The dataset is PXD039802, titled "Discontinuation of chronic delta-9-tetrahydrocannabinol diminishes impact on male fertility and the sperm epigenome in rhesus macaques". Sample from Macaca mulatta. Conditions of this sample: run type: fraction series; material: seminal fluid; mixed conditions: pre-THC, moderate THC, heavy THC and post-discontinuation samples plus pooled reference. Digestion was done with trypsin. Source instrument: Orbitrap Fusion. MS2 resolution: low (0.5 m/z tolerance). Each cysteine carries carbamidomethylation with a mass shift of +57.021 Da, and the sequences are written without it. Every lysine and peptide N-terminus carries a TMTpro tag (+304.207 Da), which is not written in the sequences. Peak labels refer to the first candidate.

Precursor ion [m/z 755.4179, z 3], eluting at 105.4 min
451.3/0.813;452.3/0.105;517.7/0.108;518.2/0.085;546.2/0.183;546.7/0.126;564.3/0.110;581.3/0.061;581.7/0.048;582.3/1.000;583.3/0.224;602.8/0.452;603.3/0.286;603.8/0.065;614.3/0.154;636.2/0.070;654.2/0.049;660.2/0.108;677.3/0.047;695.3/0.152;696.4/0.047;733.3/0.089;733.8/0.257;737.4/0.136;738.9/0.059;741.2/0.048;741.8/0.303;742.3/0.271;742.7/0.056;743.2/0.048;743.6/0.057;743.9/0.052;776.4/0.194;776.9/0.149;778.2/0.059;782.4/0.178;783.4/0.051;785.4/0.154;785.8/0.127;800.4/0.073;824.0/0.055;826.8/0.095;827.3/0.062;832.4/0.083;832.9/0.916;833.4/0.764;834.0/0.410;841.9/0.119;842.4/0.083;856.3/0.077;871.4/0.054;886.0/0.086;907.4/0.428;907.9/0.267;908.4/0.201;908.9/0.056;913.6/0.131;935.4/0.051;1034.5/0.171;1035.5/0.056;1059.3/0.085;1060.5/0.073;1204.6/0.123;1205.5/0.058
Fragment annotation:
451.3: y1+
582.3: y2+
695.3: y3+
782.4: y4+
935.4: b6+
1034.5: b7+
517.7: b7++
546.2: b8++
1204.6: b9+
602.8: b9++
660.2: b10++
741.8: b11++
785.4: b12++
841.9: b13++
907.4: b14++
564.3: y2-H2O+
776.4: b12-H2O++
832.9: b13-H2O++
452.3: y1+ iso1
583.3: y2+ iso1
696.4: y3+ iso1
783.4: y4+ iso1
1035.5: b7+ iso1
1205.5: b9+ iso1
Peptide call: SSVDELVGIDYSLMK (secure, 99%)
Modifications: only the fixed ones
Elemental formula: C88[13C]14H168N18[15N]4O32S
Explained intensity: 55%
Backbone bonds with an ion: 9 of 14
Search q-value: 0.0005
Residues the ladder does not order: S1-L6